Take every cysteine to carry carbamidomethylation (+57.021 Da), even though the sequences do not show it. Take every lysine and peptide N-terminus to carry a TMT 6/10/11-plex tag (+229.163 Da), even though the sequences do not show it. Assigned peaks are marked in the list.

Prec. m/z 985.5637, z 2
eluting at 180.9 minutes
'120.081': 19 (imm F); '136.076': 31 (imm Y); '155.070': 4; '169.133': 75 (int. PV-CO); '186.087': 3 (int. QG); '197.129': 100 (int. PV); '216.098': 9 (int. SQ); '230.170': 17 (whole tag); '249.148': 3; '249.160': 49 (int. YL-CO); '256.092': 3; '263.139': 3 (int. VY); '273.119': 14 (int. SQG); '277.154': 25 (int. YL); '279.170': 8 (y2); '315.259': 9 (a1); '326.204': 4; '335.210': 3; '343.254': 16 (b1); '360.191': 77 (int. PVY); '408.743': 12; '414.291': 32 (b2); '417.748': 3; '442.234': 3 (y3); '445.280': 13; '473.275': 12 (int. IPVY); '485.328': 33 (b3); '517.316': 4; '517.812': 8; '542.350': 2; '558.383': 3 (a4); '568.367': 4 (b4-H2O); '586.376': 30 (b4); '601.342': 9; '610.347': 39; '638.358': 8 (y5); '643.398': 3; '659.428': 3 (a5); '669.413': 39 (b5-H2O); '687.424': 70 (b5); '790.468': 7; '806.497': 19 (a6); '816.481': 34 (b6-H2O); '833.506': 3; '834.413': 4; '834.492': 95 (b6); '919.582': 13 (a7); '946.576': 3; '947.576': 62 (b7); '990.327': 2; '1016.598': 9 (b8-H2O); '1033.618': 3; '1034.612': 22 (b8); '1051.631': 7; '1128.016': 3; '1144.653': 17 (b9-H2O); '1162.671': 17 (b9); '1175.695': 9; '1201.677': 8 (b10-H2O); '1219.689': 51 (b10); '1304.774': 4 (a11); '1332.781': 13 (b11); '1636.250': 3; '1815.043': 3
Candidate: LAATTFISQGIPVYLF
Match confidence: 0.99
Elemental formula: C93[13C]4H149N18[15N]O24; From protein: Phosphopentomutase (PGM2, Q96G03); Protein positions: 123-138; Species: Homo sapiens; Neutral mass: 1969.113 Da; Order taken from the database: P12-V13, L15-F16

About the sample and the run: This sample is of Homo sapiens origin. Experimental condition: material: lung tissue; clinical group: never-smoker lung adenocarcinoma without EGFR or ALK alteration; extract: tryptic peptides, high-pH reversed-phase fraction, global proteome; fraction: 6. Peptides were produced with trypsin as the protease. The instrument was Q Exactive, and the fragmentation method was HCD.